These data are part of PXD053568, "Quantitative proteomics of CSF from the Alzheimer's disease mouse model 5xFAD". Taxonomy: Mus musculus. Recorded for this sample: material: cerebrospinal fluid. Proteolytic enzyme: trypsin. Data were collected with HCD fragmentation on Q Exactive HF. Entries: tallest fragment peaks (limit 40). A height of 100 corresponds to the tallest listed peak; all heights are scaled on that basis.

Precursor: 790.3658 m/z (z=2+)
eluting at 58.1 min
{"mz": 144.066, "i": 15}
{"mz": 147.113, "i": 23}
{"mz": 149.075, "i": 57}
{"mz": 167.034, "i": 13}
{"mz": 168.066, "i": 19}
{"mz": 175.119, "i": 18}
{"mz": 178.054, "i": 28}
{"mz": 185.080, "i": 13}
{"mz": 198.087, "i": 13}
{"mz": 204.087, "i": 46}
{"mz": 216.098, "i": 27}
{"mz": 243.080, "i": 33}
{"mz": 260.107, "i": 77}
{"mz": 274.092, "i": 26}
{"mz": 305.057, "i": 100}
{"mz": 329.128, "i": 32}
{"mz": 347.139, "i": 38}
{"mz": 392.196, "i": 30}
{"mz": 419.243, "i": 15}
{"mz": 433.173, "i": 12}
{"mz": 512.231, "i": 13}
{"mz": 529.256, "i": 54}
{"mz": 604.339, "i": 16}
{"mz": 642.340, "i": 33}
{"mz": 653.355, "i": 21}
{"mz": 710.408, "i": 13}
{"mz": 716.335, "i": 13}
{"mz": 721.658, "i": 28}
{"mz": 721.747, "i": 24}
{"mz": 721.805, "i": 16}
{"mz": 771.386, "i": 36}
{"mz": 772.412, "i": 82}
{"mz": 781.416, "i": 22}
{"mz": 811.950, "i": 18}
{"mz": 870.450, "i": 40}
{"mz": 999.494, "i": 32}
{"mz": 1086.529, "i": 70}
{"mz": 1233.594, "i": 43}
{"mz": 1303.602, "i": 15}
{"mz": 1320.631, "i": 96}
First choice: MQSFSEVELHNMK
How sure: very high, 99%
Modifications: none
Error: -0.0 ppm
Matched intensity: 54%
From protein: Dystroglycan 1 (Dag1, Q62165)
Location: 212-224
Species: Mus musculus
Stretches of unproven order: M1-Q2, N11-M12
Peak assignments:
147.113 y1
392.196 y3
529.256 y4
642.340 y5
771.386 y6
870.450 y7
999.494 y8
1086.529 y9
1233.594 y10
1320.631 y11
260.107 b2
347.139 b3
512.231 y4-NH3
1303.602 y11-NH3
716.335 y12-NH3 2+
243.080 b2-NH3
329.128 b3-H2O
198.087 internal-QS-H2O
216.098 internal-QS